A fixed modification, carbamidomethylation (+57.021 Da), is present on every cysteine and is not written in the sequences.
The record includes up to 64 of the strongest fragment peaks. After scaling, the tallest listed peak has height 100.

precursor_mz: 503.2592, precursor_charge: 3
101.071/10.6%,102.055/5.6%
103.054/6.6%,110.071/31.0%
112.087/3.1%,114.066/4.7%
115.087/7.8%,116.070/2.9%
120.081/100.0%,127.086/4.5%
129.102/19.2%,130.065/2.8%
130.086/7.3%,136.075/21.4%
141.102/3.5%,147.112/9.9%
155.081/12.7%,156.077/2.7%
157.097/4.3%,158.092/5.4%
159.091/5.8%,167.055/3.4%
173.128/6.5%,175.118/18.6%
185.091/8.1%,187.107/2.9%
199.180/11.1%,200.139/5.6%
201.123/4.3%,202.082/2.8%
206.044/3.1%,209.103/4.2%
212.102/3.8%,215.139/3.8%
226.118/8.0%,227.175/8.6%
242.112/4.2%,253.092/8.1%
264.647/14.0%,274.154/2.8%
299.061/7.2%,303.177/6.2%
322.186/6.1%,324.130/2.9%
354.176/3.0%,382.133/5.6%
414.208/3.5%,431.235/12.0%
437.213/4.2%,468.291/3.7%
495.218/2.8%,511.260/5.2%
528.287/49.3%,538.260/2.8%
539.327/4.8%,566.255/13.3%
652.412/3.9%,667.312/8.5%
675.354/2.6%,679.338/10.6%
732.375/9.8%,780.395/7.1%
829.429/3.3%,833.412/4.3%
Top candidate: LAHDELPGFPQQR
Probability: 99%
PTMs: none
Share of listed intensity explained: 65%
Bond coverage: 10 of 12
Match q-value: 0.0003
Protein match: Spectrin alpha chain, erythrocytic 1 (Spta1, D4A678)
Protein's organism: Rattus norvegicus
Neutral mass: 1506.756 Da
Stretches of unproven order: L1-H3
Assignments:
175.118,y1
303.177,y2
431.235,y3
528.287,y4
264.647,y4^2+
675.354,y5
732.375,y6
829.429,y7
322.186,b3
437.213,b4
566.255,b5
679.338,b6
833.412,b8
158.092,y1-17
414.208,y3-17
511.260,y4-17
538.260,a5
127.086,internal-PG-28
155.081,internal-PG
209.103,internal-AH
226.118,internal-PQ
253.092,internal-HD
324.130,internal-AHD
354.176,internal-PQQ
382.133,internal-HDE
495.218,internal-HDEL
101.071,Imm-Q
102.055,Imm-E
110.071,Imm-H
112.087,Imm-R-17
120.081,Imm-F

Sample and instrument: The origin of the sample is Rattus norvegicus. Conditions of this sample: method: nanoLC-MS/MS, data-dependent acquisition, label-free. The protease used was trypsin.